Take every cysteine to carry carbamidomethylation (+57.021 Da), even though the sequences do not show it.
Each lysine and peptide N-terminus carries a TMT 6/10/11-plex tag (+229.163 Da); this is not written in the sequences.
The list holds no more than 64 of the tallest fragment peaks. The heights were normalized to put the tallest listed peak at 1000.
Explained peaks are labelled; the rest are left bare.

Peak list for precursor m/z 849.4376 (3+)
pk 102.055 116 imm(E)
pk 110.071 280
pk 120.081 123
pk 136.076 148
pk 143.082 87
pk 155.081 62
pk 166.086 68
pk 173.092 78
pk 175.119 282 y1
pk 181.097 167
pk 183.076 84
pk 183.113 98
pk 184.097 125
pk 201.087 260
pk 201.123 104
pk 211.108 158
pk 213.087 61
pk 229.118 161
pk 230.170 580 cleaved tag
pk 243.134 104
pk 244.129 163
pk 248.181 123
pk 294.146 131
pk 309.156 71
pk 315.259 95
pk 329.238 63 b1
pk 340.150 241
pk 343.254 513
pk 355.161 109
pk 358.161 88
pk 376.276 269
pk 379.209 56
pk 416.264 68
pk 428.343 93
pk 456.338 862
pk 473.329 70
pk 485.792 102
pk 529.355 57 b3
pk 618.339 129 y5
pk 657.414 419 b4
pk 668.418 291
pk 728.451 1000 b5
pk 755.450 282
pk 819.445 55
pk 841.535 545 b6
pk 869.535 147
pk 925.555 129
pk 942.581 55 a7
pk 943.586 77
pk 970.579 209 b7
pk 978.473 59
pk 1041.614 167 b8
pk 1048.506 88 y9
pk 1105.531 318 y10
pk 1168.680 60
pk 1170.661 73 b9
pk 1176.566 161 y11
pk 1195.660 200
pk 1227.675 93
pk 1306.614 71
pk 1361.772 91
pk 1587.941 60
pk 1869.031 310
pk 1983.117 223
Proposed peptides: {"VSLQALEAEAEAGAETEAMLQR": "99%"}
Theoretical neutral mass: 2545.2897 Da | Share of listed intensity explained: 37% | Bond coverage: 13 of 21 | Protein: NHS-like protein 3 (NHSL3, Q9P206) | Organism: Homo sapiens | Precursor neutral mass: 2545.291 Da | Order not fixed by the main ion series: S2-L3, A10-E11, A14-E17, A18-Q21

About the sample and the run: Sample source (organism): Homo sapiens. Sample conditions: material: esophageal biopsy; multiplexed: Barrett's esophagus, paired adjacent normal and non-Barrett's control biopsies. The digest was prepared with trypsin. Spectrometer: Q Exactive HF-X. Peaks come from MaxQuant's processed lists, in which most multiply charged fragments are given as 1+.